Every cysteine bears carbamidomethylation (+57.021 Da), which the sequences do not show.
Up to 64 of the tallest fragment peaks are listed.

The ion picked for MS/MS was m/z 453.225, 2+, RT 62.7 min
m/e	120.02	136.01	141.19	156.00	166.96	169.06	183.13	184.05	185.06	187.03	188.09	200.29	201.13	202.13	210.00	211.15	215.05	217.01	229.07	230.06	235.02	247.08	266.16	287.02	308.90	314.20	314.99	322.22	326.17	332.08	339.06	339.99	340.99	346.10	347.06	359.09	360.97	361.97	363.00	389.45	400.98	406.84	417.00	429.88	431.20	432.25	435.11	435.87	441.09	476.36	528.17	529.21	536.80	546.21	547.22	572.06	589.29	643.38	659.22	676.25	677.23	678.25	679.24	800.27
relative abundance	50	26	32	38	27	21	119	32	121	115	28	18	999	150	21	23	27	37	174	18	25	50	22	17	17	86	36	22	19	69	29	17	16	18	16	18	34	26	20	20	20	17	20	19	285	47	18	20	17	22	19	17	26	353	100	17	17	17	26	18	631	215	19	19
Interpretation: DLMDVFR(+10) (prob. 99%)
Mods: a heavy SILAC label on R7; Molecular formula: C33[13C]6H62N6[15N]4O12S; Intensity explained: 68%; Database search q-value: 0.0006; Protein match: Midasin (MDN1, Q12019); Protein positions: 2661-2667; Taxon: Saccharomyces cerevisiae; Observed mass: 904.435 Da; Order taken from the database: D1-L2, V5-F6
Matched peaks: 201.13 a2; 677.23 y5; 546.21 y4; 431.20 y3; 678.25 y5 isotope; 229.07 b2; 185.06 y1; 547.22 y4 isotope; 314.20 y2-18; 120.02 imm. F; 432.25 y3 isotope; 339.06 y5^2; 166.96 y1-18; 659.22 y5-18; 211.15 b2-18

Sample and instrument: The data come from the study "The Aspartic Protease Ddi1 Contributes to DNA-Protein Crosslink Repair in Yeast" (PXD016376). Sample from Saccharomyces cerevisiae. The study asks whether the conserved aspartic protease Ddi1 helps repair DNA-protein crosslinks in budding yeast. Chromatin from yeast lacking WSS1 and DDI1, complemented with either wild-type DDI1 or the protease-dead ddi1-D220A and treated with hydroxyurea, was compared by SILAC proteomics. The digestion used trypsin. Instrument = Orbitrap Fusion; fragmentation = HCD. Low-resolution MS/MS; allow 0.5 m/z on fragment masses.